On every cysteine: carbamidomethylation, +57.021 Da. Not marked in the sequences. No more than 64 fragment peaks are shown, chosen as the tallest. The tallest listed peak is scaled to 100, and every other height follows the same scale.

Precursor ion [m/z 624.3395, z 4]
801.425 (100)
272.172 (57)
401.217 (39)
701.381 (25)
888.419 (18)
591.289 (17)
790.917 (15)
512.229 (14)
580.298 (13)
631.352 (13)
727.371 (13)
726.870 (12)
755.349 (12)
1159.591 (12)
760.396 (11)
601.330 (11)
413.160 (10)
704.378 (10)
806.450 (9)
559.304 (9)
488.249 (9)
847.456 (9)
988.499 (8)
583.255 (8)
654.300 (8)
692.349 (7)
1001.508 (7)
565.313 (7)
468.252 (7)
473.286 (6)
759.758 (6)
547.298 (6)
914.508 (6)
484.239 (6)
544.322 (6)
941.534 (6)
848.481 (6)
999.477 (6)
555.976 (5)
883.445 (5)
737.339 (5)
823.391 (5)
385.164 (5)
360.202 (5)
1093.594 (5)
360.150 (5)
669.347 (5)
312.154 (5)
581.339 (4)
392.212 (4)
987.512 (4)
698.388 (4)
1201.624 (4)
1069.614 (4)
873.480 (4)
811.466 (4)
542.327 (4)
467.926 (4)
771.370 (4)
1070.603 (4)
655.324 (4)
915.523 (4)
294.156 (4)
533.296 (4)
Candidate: SMGHVAATKPLPFDKIPLTWER [99%]
Mods: none
Share of listed intensity explained: 55%
Bond coverage: 12 of 21
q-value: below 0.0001
Protein match: DUF2169 domain-containing protein (MXAN_7132, Q1CWH8)
Residues: 133-154
Protein's organism: Myxococcus xanthus
Neutral mass: 2493.329 Da
Order not shown by the fragments: S1-H4, P10-L11, P12-F13, T19-R22
Peak annotations: y6 801.425 | y6²⁺ 401.217 | y11²⁺ 701.381 | y4 591.289 | b15²⁺ 790.917 | b5 512.229 | b14²⁺ isotope 727.371 | b14²⁺ 726.870 | b8 755.349 | b4 413.160 | y5 704.378 | y13²⁺ 806.450 | int. PFDK 488.249 | b16²⁺ 847.456 | b7 654.300 | b16³⁺ 565.313 | b11²⁺ 547.298 | y7 914.508 | b9 883.445 | b8-H2O 737.339 | a4 385.164 | b11 1093.594 | b13²⁺ 669.347 | y6-H2O²⁺ 392.212 | int. PLPFDK 698.388 | y11³⁺ 467.926 | int. GHV 294.156
Likely also present: QEVNTAQLDLESALANR, 3+, precursor 624.66. Ions: y3 360.202 | y4 473.286 | y5 544.322 | y6 631.352 | y7 760.396 | y8 873.480 | b9 999.477

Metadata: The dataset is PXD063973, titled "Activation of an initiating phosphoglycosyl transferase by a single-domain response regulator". Source species: Myxococcus xanthus DK 1622. Sample conditions: strain: DK1622 background; material: cells. The proteins had been digested by trypsin. Acquired on Orbitrap Exploris 480 with HCD.